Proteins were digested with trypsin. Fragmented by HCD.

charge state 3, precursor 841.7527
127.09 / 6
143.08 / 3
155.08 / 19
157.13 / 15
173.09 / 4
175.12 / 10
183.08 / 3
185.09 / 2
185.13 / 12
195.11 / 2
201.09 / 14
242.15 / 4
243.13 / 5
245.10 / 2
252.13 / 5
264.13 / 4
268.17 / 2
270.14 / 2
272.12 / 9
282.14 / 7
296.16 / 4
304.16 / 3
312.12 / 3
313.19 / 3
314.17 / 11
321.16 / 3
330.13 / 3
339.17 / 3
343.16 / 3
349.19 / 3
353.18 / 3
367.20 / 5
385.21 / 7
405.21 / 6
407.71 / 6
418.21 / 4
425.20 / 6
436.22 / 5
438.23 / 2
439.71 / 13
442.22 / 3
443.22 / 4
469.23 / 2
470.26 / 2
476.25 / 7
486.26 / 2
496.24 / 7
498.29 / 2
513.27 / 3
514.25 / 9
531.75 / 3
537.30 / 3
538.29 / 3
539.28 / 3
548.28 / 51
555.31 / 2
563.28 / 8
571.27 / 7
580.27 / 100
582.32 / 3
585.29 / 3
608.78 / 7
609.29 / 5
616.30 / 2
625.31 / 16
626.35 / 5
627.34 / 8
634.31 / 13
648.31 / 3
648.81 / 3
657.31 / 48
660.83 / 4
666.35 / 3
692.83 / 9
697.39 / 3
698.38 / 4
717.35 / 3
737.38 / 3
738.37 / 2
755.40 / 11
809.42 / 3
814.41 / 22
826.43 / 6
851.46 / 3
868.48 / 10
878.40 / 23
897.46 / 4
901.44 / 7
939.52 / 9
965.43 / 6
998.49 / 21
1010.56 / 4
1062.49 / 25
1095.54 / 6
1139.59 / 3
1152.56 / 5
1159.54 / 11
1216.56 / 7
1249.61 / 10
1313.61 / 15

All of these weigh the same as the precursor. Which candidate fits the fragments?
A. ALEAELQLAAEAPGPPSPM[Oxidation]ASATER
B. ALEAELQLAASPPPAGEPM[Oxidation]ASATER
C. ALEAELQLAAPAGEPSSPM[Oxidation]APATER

Answer: A

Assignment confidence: very strong
Ion assignments: 127.09 is PG-CO internal, 143.08 is AA internal, 155.08 is PG internal, 157.13 is a2, 173.09 is AT internal, 175.12 is y1, 183.08 is EA-H2O internal, 185.09 is PS internal, 185.13 is b2, 195.11 is PP internal, 201.09 is EA internal, 242.15 is LQ internal, 243.13 is LE internal, 245.10 is PM[Oxidation] internal, 252.13 is PGP internal, 272.12 is AAE internal, 282.14 is y5^2, 296.16 is b3-H2O, 304.16 is y2, 312.12 is EAE-H2O internal, 313.19 is QLA internal, 314.17 is b3, 330.13 is EAE internal, 339.17 is GPPS internal, 343.16 is AAEA internal, 349.19 is PGPP internal, 367.20 is b4-H2O, 385.21 is b4, 405.21 is y3, 407.71 is y8-CH4SO^2, 436.22 is PGPPS internal, 439.71 is y8^2, 443.22 is LEAE internal, 476.25 is y4, 486.26 is a5, 496.24 is b5-H2O, 514.25 is b5, 531.75 is y10^2, 548.28 is y11-CH4SO^2, 563.28 is y5, 571.27 is y11-H2O^2, 580.27 is y11^2, 608.78 is y12^2, 616.30 is y6-H2O, 625.31 is y13-CH4SO^2, 627.34 is b6, 634.31 is y6, 648.31 is y13-H2O^2, 648.81 is y13-H2O^2 13C, 657.31 is y13^2, 660.83 is y14-CH4SO^2, 692.83 is y14^2, 717.35 is y7-CH4SO, 737.38 is b7-H2O, 738.37 is b7-NH3, 755.40 is b7, 814.41 is y8-CH4SO, 868.48 is b8, 878.40 is y8, 939.52 is b9, 965.43 is y9, 998.49 is y10-CH4SO, 1010.56 is b10, 1062.49 is y10, 1095.54 is y11-CH4SO, 1139.59 is b11, 1152.56 is y12-CH4SO, 1159.54 is y11, 1216.56 is y12, 1249.61 is y13-CH4SO, 1313.61 is y13